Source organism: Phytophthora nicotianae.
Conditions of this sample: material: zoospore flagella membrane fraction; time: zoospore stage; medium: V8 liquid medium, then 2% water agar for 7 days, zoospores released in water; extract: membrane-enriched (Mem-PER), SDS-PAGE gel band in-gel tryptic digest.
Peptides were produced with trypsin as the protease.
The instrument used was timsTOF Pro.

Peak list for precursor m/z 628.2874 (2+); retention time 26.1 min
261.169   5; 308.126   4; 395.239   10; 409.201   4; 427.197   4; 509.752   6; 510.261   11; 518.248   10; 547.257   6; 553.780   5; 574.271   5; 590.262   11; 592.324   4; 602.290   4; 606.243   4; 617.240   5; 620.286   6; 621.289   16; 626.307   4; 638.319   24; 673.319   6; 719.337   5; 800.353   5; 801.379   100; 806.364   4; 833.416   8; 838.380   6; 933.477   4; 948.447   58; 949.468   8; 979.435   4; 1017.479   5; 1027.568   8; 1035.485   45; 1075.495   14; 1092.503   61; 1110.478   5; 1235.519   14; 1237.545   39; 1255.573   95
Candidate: YGSFYQDFTK (0.99)
Mods: none; Theoretical neutral mass: 1254.5557 Da; Mass error: +3.6 ppm; Intensity explained: 70%; Bonds covered: 7 of 9; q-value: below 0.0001; Measured neutral mass: 1254.560 Da
What each peak is: [(801.379, "y6+"), (1255.573, "parent+"), (1092.503, "y9+"), (948.447, "y7+"), (1035.485, "y8+"), (638.319, "y5+"), (621.289, "y5-NH3+"), (1075.495, "y9-NH3+"), (510.261, "y4+"), (518.248, "y8++"), (395.239, "y3+"), (1017.479, "y8-H2O+"), (308.126, "b3+")]